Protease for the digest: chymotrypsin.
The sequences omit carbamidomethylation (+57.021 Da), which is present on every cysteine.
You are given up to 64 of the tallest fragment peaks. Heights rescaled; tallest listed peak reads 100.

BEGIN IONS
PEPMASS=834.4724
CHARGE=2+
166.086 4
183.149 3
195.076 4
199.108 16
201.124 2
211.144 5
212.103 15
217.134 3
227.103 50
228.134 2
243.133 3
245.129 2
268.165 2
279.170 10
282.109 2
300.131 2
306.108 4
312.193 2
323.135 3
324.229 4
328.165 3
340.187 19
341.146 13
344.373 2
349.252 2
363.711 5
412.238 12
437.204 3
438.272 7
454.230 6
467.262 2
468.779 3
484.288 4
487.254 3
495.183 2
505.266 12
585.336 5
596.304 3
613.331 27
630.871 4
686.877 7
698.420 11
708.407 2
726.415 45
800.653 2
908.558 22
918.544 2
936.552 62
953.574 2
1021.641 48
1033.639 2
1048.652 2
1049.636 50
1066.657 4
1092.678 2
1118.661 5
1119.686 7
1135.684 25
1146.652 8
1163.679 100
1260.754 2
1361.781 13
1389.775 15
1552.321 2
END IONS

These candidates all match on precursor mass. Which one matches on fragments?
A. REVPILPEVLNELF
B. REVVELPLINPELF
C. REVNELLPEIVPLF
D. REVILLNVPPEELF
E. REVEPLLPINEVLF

B. Tally of matched b and y ions: 5 for A, 13 for B, 3 for C, 5 for D and 3 for E.

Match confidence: 99%
Labelled peaks: y1 = 166.086, internal LP-CO = 183.149, internal PE-CO = 199.108, internal LP = 211.144, internal NP = 212.103, internal PE = 227.103, internal IN = 228.134, internal EL = 243.133, y2 = 279.170, internal NPE-H2O = 323.135, internal LPL = 324.229, internal ELP = 340.187, internal NPE = 341.146, b7++ = 412.238, internal PLIN = 438.272, internal INPE = 454.230, b4-NH3 = 467.262, b8++ = 468.779, b4 = 484.288, y4-H2O = 487.254, y4 = 505.266, a5 = 585.336, b5-NH3 = 596.304, b5 = 613.331, b11++ = 630.871, b12-NH3++ = 686.877, a6 = 698.420, b6-H2O = 708.407, b6 = 726.415, a8 = 908.558, b8-H2O = 918.544, b8 = 936.552, a9 = 1021.641, b9 = 1049.636, a10 = 1135.684, b10-NH3 = 1146.652, b10 = 1163.679, a12 = 1361.781, b12 = 1389.775